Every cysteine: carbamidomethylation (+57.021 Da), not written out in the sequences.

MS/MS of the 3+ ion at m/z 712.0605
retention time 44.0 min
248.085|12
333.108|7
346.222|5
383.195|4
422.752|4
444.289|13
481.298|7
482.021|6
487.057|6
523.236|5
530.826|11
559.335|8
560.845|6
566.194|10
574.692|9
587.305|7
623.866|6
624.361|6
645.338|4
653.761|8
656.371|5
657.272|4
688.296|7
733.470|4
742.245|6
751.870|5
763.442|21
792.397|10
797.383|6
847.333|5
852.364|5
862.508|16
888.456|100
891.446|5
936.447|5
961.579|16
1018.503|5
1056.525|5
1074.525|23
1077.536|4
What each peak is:
m/z 422.752: b8-H2O(2+)
m/z 444.289: y4
m/z 481.298: b9(2+)
m/z 530.826: b10(2+)
m/z 559.335: b11(2+)
m/z 587.305: y11(2+)
m/z 623.866: b12(2+)
m/z 763.442: b7
m/z 862.508: b8
m/z 888.456: y8
m/z 961.579: b9
m/z 1056.525: y10-H2O
m/z 1074.525: y10
Proposed peptides: {"EVPRPALVVVGEPTDMVAVR": 0.90}
Precursor error: -0.9 ppm
Explained intensity: 59%
Bonds covered: 7 of 19
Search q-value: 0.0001
Measured neutral mass: 2133.160 Da
Order taken from the database: E1-L7, P13-M16, V17-R20

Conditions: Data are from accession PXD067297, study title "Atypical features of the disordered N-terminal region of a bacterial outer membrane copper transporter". The specimen is from Caulobacter vibrioides NA1000. Conditions of this sample: strain: NA1000; medium: PYE. The proteins had been digested by trypsin. Analysis was carried out on timsTOF Pro.